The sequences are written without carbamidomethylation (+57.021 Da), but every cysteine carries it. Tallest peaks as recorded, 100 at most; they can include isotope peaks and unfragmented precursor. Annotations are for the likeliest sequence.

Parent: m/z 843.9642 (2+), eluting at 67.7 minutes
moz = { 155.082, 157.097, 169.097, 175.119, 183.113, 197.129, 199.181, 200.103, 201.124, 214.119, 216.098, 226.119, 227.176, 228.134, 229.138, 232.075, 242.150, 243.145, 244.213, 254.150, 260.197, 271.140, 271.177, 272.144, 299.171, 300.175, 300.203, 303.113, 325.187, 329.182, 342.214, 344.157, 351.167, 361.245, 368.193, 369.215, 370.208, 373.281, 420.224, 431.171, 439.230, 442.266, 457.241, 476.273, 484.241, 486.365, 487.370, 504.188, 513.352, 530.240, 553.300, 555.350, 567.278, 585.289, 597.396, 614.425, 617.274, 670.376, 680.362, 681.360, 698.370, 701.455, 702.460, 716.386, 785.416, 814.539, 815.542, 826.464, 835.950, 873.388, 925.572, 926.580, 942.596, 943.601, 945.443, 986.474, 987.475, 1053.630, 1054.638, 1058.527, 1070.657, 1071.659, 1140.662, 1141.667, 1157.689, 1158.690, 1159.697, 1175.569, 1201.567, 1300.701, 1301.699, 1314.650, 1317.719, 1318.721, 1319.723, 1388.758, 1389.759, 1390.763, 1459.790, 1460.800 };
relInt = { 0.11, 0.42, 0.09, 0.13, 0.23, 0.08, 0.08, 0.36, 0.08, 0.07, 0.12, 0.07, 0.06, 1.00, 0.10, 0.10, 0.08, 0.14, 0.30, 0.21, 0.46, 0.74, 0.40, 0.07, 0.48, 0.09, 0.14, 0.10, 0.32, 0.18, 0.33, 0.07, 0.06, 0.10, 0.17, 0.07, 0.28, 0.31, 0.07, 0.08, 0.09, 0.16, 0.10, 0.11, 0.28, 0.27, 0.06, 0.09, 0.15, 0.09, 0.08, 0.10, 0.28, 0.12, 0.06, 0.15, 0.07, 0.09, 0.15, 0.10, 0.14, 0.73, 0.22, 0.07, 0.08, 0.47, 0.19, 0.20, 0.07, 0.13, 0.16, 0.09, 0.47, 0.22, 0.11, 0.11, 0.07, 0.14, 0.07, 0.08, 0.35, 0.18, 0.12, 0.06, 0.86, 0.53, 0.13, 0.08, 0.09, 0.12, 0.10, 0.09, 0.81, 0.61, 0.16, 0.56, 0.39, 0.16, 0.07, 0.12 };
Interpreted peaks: 157.10: b2 | 183.11: int. LS-H2O | 199.18: int. LL-CO | 200.10: int. GAA | 201.12: int. LS | 214.12: int. AAA | 216.10: int. SQ | 227.18: int. LL | 228.13: b3 | 229.14: b3 isotope | 232.08: int. AC | 242.15: int. QL | 260.20: y2 | 271.14: int. GAAA | 271.18: a4 | 272.14: int. GAAA isotope | 299.17: b4 | 300.18: b4 isotope | 303.11: int. AAC | 329.18: int. QLS | 342.21: a5 | 344.16: int. SQQ | 370.21: b5 | 373.28: y3 | 442.27: int. LSQL | 457.24: int. SQQL | 486.37: y4 | 487.37: y4 isotope | 504.19: int. CSQQ | 530.24: b6 | 597.40: y5-NH3 | 614.43: y5 | 617.27: b7 | 701.46: y6 | 702.46: y6 isotope | 814.54: y7 | 815.54: y7 isotope | 873.39: b9 | 925.57: y8-NH3 | 926.58: y8-NH3 isotope | 942.60: y8 | 943.60: y8 isotope | 986.47: b10 | 987.48: b10 isotope | 1053.63: y9-NH3 | 1054.64: y9-NH3 isotope | 1070.66: y9 | 1071.66: y9 isotope | 1140.66: y10-NH3 | 1141.67: y10-NH3 isotope | 1157.69: y10 | 1158.69: y10 isotope | 1159.70: y10 2nd isotope | 1201.57: b12 | 1300.70: y11-NH3 | 1301.70: y11-NH3 isotope | 1314.65: b13 | 1317.72: y11 | 1318.72: y11 isotope | 1319.72: y11 2nd isotope | 1388.76: y12 | 1389.76: y12 isotope | 1390.76: y12 2nd isotope | 1459.79: y13 | 1460.80: y13 isotope
ID: VGAAACSQQLSQLLIK
Assignment confidence: confident, 99%
Modifications: only the fixed ones
Elemental formula: C72H127N21O23S
Precursor error: +0.2 ppm
Matched intensity: 78%
Backbone bonds with an ion: 13 of 15
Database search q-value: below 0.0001
Species: Entamoeba histolytica
Stretches of unproven order: V1-G2, I15-K16

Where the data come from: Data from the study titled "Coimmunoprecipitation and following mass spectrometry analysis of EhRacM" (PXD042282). Sample organism: Entamoeba histolytica HM-1:IMSS. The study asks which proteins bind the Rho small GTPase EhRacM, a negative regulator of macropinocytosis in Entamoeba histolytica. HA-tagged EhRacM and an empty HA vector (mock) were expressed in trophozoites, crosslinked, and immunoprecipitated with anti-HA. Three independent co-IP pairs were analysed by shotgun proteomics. Experimental condition: strain: HM-1:IMSS; material: trophozoites; genotype: HA-EhRacM overexpression; treatment: DSP crosslinking; medium: BIS medium; extract: anti-HA co-immunoprecipitation eluate. The protease here was trypsin. The spectra were recorded on Orbitrap Fusion Lumos.